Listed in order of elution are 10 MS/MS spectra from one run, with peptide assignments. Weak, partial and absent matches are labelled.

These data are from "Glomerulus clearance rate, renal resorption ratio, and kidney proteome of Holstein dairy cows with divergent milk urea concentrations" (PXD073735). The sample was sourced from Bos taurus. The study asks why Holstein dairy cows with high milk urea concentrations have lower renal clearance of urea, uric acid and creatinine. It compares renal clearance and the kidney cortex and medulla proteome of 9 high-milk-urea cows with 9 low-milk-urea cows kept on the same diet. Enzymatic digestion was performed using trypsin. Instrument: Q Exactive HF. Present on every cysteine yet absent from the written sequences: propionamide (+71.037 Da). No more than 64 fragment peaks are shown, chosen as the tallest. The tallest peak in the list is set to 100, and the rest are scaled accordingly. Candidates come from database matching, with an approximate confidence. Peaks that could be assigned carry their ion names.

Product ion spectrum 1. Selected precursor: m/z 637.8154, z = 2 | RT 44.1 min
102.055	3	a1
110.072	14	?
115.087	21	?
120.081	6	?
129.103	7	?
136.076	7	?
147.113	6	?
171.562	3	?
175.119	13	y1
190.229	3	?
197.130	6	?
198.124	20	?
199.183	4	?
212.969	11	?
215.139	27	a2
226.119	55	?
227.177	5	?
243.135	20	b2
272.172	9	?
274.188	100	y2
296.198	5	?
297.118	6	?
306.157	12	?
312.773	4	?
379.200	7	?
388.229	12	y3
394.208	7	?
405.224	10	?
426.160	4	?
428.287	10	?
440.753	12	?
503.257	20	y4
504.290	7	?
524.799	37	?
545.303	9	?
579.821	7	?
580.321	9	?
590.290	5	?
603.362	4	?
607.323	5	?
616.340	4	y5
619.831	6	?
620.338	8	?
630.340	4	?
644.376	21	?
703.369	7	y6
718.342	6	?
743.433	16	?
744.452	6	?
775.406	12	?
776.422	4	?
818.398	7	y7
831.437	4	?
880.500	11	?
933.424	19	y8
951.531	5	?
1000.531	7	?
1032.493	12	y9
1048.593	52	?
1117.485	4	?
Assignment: ELVDDSIN[Deamidated]NVR - 55%; alternatively ELVDDSINN[Deamidated]VR - 45%
The site of the modification is ambiguous.

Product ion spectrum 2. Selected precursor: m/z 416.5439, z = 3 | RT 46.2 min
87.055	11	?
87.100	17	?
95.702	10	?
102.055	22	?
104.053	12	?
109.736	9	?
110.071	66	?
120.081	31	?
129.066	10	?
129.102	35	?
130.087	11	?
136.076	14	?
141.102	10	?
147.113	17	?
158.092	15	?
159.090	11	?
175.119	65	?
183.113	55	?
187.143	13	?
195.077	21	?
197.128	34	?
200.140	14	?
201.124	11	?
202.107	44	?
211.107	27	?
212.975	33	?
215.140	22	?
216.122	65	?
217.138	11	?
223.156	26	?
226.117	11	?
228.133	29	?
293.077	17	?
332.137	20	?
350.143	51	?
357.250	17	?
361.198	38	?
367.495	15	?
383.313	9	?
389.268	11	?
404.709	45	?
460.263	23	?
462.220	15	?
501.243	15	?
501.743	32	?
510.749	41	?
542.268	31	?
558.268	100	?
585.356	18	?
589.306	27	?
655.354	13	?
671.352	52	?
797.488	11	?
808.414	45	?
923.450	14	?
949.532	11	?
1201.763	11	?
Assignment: no reliable match

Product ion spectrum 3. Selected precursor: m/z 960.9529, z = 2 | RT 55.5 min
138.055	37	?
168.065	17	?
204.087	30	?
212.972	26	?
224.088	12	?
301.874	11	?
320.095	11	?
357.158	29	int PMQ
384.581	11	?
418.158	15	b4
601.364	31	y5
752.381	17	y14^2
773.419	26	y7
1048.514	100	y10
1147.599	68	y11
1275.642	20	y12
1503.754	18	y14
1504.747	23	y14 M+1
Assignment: SSENPMQVSSTGN[Deamidated]ELAIR - 90%
Monoisotopic mass: 1919.8895 Da | Precursor mass error: +0.9 ppm | Intensity explained: 69%

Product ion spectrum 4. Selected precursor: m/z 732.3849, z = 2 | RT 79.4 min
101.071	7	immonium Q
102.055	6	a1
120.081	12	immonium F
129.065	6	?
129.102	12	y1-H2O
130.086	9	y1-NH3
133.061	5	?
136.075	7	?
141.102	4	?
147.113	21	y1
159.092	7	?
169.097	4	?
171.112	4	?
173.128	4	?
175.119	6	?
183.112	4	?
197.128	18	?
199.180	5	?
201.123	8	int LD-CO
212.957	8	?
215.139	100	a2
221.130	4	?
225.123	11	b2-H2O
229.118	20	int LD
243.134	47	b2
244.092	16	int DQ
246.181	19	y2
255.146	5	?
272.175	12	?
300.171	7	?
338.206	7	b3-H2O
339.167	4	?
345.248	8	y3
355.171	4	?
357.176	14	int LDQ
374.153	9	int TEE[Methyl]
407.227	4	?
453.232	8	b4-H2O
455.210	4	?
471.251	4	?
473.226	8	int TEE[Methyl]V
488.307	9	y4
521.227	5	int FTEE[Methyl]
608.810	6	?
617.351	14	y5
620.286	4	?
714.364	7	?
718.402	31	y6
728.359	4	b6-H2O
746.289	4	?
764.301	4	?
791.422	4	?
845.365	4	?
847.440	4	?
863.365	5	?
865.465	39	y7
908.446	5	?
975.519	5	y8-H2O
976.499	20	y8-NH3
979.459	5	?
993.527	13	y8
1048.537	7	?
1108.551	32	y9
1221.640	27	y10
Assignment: EILDQFTEE[Methyl]VVK - 85%; alternatively something else - 15%
Monoisotopic mass: 1462.7555 Da | Precursor mass error: -0.2 ppm | Intensity explained: 74%

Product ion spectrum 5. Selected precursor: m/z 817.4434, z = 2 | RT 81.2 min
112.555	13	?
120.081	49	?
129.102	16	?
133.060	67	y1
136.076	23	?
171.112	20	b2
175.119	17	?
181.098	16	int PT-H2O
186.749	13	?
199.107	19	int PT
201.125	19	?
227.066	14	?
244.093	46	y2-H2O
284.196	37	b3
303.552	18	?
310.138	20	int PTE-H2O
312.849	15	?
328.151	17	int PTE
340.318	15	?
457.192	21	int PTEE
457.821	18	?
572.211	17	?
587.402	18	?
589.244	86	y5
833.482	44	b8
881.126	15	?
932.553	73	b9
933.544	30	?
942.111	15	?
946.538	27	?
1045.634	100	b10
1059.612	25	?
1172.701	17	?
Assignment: IGIVELAHVLPTEEN - 90%
Monoisotopic mass: 1632.8723 Da | Precursor mass error: -0.0 ppm | Intensity explained: 59% | Specificity: one end was not made by the enzyme

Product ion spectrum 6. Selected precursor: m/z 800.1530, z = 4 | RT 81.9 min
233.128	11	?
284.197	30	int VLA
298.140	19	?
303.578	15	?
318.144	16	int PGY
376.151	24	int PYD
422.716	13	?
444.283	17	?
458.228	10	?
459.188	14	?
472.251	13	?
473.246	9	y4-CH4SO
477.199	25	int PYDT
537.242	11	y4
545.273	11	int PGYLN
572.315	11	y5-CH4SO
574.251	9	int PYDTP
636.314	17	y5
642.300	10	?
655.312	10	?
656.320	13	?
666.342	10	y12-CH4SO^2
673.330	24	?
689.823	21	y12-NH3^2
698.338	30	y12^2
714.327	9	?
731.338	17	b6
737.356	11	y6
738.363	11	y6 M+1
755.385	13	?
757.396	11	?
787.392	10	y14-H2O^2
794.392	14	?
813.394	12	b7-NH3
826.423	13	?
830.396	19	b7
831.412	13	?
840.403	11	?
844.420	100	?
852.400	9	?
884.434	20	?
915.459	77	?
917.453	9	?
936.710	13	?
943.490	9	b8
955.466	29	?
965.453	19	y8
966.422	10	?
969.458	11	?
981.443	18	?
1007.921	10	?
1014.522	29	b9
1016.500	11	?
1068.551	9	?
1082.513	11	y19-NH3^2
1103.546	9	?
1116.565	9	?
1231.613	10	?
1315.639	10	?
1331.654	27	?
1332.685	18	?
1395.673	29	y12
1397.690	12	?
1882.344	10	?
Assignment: WTDTQVVLALPYDTPVPGYLNNTVNTM[Oxidation]R as its M+3 isotope - 90%
Monoisotopic mass: 3193.5754 Da | Intensity explained: 37%

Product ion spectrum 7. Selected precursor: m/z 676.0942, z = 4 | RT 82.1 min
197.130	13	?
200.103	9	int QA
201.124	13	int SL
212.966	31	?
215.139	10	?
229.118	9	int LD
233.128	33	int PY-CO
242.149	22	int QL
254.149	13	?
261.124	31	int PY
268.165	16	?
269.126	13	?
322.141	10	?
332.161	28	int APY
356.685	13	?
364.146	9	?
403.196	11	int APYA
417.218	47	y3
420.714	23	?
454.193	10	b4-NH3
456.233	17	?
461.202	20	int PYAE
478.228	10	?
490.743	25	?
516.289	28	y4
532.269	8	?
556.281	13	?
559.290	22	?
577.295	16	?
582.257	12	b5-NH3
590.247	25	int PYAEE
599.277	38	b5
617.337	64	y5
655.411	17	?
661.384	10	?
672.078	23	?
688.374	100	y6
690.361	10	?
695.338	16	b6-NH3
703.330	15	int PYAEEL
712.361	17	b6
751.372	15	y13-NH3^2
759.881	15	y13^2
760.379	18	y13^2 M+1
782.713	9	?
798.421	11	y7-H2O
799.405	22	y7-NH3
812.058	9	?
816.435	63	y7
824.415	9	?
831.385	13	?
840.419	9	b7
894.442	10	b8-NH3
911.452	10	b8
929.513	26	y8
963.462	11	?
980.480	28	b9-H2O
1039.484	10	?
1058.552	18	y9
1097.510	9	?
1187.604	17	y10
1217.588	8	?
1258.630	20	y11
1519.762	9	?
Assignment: QNLDQLQASLAPYAEELQATVNQR as its M+1 isotope - 99%
Monoisotopic mass: 2699.3515 Da | Intensity explained: 67%

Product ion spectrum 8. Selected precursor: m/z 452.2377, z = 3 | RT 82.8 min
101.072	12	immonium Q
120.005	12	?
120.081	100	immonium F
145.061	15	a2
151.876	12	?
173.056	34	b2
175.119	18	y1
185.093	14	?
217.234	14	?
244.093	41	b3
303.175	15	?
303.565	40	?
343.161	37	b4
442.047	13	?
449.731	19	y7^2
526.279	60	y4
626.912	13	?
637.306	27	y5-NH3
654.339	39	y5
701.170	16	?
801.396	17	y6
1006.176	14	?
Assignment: DGAVIPFQGFFR as its M+1 isotope - 99%
Monoisotopic mass: 1352.6877 Da | Intensity explained: 72%

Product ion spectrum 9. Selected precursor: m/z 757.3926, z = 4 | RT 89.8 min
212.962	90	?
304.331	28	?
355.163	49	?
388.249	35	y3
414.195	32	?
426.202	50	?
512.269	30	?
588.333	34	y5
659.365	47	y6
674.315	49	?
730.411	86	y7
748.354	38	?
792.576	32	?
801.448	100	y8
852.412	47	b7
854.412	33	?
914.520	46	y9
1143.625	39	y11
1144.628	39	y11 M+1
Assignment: SFFWNVAPGAESAVASFITQLAAAEALQK as its M+2 isotope - 90%
Monoisotopic mass: 3023.5393 Da | Intensity explained: 52%

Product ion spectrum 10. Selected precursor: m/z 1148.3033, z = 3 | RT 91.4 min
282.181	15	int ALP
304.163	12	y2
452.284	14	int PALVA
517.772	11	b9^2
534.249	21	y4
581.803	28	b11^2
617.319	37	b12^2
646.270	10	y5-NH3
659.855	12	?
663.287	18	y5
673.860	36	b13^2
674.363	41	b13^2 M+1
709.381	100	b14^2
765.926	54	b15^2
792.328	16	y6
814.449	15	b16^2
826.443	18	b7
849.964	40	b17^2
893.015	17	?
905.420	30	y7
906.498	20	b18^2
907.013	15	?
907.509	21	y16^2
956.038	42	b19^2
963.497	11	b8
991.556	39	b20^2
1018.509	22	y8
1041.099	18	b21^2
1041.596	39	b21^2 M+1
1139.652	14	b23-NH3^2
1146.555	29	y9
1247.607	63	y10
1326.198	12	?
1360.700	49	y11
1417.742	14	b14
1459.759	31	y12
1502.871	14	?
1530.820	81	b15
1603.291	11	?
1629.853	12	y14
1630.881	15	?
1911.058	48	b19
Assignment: RDELLAQHAAGALALPALVAVLTQLIEETEER as its M+2 isotope - 99%
Monoisotopic mass: 3439.8675 Da | Intensity explained: 92%